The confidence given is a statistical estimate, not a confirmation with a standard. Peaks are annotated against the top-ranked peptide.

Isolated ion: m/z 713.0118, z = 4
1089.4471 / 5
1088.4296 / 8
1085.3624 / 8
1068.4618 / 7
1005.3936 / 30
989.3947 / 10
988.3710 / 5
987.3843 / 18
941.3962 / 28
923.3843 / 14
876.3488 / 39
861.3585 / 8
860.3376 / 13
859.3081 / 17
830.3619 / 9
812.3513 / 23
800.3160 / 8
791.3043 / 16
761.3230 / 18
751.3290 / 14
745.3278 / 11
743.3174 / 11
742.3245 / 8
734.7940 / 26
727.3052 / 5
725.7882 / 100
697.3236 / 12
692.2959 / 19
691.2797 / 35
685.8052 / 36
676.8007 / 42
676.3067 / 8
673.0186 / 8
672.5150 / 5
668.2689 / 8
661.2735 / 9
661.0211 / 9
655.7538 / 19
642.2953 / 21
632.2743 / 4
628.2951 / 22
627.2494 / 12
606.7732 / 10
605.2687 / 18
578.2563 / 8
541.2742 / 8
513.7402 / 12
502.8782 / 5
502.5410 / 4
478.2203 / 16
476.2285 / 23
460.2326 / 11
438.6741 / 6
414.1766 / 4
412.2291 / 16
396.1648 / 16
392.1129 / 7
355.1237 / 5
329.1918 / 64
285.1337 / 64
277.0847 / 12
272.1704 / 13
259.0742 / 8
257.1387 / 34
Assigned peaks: 257.1387 = a2 | 259.0742 = int. M[Oxidation]E-18 | 272.1704 = y2 | 277.0847 = int. M[Oxidation]E | 285.1337 = b2 | 329.1918 = y3 | 392.1129 = int. M[Oxidation]ED | 396.1648 = b3-18 | 412.2291 = y4-64 | 414.1766 = b3 | 438.6741 = y8-98^2 | 476.2285 = y4 | 478.2203 = b9-98^2 | 513.7402 = b10-98^2 | 541.2742 = y5-64 | 578.2563 = b11-98^2 | 605.2687 = y5 | 606.7732 = b12-98^2 | 627.2494 = b11^2 | 628.2951 = y6-64 | 642.2953 = b13-98^2 | 655.7538 = b12^2 | 685.8052 = b14-98^2 | 691.2797 = b13^2 | 692.2959 = y6 | 725.7882 = b14-18^2 | 734.7940 = b14^2 | 751.3290 = b15-98^2 | 761.3230 = y7-98 | 791.3043 = b15-18^2 | 800.3160 = b15^2 | 859.3081 = y7 | 876.3488 = y8-98 | 1005.3936 = y9-98 | 1085.3624 = y9-18
Possible sequences:
* HFES[Phospho]TGRASAEGASMM[Oxidation]EDS[Phospho]SEM[Oxidation]GPR - 45%
* HFESTGRAS[Phospho]AEGASMM[Oxidation]EDS[Phospho]SEM[Oxidation]GPR - 40%
* HFEST[Phospho]GRASAEGASMM[Oxidation]EDS[Phospho]SEM[Oxidation]GPR - 10%
Too few site-determining ions to place the modification firmly.
Neutral mass: 2848.018 Da

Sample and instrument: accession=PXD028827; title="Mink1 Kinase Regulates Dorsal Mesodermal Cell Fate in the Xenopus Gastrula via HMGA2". The analysed material came from Xenopus tropicalis. Sample conditions: material: whole embryo lysate, soluble fraction; genotype: mink1 crispant; treatment: Cas9 with mink1 sgRNA injection; time: stage 12. MS used: LTQ Orbitrap Elite.